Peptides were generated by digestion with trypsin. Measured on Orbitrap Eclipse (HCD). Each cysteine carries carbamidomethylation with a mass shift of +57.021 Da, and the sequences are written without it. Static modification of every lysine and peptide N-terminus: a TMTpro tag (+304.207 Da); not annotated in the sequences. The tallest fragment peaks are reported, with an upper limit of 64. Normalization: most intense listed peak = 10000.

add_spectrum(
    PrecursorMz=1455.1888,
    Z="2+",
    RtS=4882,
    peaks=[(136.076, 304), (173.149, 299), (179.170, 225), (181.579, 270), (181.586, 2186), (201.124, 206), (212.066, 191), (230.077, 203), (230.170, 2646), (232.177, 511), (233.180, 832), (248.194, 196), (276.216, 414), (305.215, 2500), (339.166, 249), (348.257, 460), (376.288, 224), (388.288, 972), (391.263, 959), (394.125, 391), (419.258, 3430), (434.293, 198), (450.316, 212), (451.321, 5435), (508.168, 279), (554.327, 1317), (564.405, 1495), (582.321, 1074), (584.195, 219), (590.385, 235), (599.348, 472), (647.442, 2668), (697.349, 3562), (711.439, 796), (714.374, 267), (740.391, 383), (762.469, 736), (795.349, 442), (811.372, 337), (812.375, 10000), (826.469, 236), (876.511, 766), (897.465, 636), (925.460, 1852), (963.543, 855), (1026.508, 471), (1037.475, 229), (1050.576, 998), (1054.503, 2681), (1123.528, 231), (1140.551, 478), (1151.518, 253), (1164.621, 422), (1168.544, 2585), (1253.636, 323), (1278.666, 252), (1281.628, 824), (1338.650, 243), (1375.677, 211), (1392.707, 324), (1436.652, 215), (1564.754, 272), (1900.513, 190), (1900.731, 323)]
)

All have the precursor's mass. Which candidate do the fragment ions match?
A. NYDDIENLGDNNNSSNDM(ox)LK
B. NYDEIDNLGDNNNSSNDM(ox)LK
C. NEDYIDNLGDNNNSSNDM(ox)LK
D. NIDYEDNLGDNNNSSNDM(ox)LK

The answer is A, NYDDIENLGDNNNSSNDM(ox)LK. b and y ions that find a matching peak: 13 for A, 11 for B, 9 for C and 9 for D.

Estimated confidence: almost certain, 99%
Annotation:
m/z 451.321: y1
m/z 564.405: y2
m/z 711.439: y3
m/z 826.469: y4
m/z 419.258: b1
m/z 582.321: b2
m/z 697.349: b3
m/z 812.375: b4
m/z 925.460: b5
m/z 1054.503: b6
m/z 1168.544: b7
m/z 1281.628: b8
m/z 1338.650: b9
m/z 434.293: y1-NH3
m/z 647.442: y3-CH4SO
m/z 762.469: y4-CH4SO
m/z 876.511: y5-CH4SO
m/z 963.543: y6-CH4SO
m/z 1050.576: y7-CH4SO
m/z 1164.621: y8-CH4SO
m/z 1278.666: y9-CH4SO
m/z 1392.707: y10-CH4SO
m/z 1564.754: y12-CH4SO
m/z 795.349: b4-NH3
m/z 1037.475: b6-NH3
m/z 1151.518: b7-NH3
m/z 1436.652: b10-NH3
m/z 391.263: a1
m/z 554.327: a2
m/z 897.465: a5
m/z 1026.508: a6
m/z 1140.551: a7
m/z 1253.636: a8
m/z 230.077: internal-DN
m/z 394.125: internal-YDD
m/z 136.076: immonium Y
m/z 305.215: intact tag